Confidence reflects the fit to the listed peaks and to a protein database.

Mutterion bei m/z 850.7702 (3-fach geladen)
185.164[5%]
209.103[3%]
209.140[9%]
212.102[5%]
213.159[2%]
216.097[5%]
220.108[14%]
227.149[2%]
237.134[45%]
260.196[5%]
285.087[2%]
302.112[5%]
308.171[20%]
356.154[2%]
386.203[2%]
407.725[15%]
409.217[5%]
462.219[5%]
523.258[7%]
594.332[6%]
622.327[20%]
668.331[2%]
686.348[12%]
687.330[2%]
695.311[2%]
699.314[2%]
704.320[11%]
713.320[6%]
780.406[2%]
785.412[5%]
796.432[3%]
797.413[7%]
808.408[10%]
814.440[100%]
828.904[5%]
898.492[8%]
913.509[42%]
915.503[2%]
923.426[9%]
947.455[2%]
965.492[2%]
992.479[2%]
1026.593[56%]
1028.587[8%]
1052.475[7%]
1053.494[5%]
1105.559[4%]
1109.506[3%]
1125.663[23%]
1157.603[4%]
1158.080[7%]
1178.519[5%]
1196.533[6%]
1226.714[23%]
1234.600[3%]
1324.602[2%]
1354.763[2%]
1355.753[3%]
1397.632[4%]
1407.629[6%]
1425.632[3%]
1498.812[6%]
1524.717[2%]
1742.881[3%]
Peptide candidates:
1. VHATGGVWDEGSQTVIVPVREGEK	very strong
Mods: none
Calculated mass: 2549.2874 Da
Precursor mass error: +0.5 ppm
Intensity explained: 81%
Cleavages seen: 16 of 23
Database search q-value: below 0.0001
Source protein: C1q domain-containing protein (DPMN_087545, A0A9D4KSK7)
Location: 170-193
Protein's organism: Dreissena polymorpha
Peak assignments: 462.219 -> y4, 814.440 -> y7 +PVR, 407.725 -> y7 2+, 913.509 -> y8 +V, 1026.593 -> y9 +I, 1125.663 -> y10 +V, 1226.714 -> y11 +T, 1354.763 -> y12 +Q, 1498.812 -> y14 +GS, 1742.881 -> y16 +DE, 1157.603 -> y22 2+, 237.134 -> b2 +VH, 308.171 -> b3 +A, 409.217 -> b4 +T, 523.258 -> b6 +GG, 622.327 -> b7 +V, 808.408 -> b8 +W, 923.426 -> b9 +D, 1052.475 -> b10 +E, 1109.506 -> b11 +G, 1196.533 -> b12 +S, 1324.602 -> b13 +Q, 1425.632 -> b14 +T, 713.320 -> b14 2+, 1524.717 -> b15 +V, 796.432 -> y7-H2O, 797.413 -> y7-NH3, 1178.519 -> b12-H2O, 1407.629 -> b14-H2O, 704.320 -> b14-H2O 2+, 209.140 -> a2, 594.332 -> a7, 185.164 -> VI-CO internal, 209.103 -> HA internal, 213.159 -> VI internal, 216.097 -> SQ internal, 302.112 -> WD internal, 668.331 -> PVREGE internal

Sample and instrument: The sample material stems from Dreissena polymorpha. enzyme=trypsin. Recorded on Q Exactive HF.